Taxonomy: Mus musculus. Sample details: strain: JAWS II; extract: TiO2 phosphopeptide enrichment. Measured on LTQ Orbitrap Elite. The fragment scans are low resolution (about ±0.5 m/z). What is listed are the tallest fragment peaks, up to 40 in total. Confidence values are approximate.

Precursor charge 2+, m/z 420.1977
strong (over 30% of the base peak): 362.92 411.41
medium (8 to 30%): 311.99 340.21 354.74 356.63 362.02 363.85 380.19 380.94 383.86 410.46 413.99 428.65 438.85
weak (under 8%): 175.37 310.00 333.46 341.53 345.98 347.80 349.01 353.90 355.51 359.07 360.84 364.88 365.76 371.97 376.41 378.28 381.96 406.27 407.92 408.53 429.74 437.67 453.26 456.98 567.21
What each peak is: no ion series assigned
Assignment: none found
Neutral mass: 838.381 Da